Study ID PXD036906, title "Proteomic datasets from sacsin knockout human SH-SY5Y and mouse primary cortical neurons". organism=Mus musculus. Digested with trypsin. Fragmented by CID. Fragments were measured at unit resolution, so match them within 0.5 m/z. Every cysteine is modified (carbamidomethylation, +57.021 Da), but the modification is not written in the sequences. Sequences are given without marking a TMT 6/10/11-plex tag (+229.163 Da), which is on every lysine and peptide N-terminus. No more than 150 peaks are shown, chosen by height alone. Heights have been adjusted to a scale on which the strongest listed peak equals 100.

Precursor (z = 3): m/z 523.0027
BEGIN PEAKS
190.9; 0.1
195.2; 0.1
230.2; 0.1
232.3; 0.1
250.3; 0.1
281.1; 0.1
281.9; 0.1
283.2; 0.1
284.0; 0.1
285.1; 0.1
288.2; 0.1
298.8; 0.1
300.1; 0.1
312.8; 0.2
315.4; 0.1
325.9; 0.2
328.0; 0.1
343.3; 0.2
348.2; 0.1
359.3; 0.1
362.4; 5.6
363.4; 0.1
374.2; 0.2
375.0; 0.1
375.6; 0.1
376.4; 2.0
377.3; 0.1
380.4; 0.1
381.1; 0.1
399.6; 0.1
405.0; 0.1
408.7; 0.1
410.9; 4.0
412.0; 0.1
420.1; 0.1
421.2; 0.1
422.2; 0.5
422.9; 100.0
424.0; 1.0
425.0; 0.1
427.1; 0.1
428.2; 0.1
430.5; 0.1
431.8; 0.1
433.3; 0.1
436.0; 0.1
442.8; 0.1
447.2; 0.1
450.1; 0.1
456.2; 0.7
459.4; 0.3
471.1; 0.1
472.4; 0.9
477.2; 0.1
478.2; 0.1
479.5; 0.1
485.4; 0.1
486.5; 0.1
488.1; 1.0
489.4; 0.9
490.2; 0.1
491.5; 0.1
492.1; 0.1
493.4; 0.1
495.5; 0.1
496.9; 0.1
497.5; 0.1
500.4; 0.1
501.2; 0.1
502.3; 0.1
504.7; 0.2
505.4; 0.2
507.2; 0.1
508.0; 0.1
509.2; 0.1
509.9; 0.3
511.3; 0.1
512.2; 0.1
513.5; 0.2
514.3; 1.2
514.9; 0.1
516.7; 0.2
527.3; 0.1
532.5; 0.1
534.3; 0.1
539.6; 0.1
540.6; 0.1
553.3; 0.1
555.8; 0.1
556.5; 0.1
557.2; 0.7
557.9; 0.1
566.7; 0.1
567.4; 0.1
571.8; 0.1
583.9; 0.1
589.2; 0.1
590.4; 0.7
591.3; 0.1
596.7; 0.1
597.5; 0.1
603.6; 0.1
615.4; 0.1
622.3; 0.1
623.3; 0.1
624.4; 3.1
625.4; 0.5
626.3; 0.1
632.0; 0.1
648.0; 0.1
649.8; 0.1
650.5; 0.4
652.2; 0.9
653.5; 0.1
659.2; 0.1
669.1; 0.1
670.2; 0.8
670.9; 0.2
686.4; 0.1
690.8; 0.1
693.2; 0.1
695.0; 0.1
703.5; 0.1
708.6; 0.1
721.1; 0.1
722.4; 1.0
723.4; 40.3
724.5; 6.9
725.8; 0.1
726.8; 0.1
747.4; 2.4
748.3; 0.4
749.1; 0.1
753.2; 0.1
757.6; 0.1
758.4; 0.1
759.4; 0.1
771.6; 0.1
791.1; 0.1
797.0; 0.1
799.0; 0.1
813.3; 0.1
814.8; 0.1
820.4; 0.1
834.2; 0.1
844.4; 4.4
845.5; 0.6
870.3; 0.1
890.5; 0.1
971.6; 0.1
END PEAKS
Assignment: LPALVPPPPPALR
P(correct): 0.90
Modifications: only the fixed ones
Chemical formula: C73[13C]4H128N17[15N]O16
Calculated monoisotopic mass: 1565.9860 Da
Precursor error: +0.2 ppm
Explained intensity: 90%
Backbone bonds with an ion: 3 of 12
Taxon: Mus musculus
Measured neutral mass: 1565.986 Da
Residues whose order the peaks leave open: L1-L4, P7-R13
Annotated peaks: b5++ 362.4; b6++ 410.9; y8++ 422.9; b4+ 624.4; b4+ 13C 625.4; b5+ 723.4; b5+ 13C 724.5; y7+ 747.4; y7+ 13C 748.3; y8+ 844.4; y8+ 13C 845.5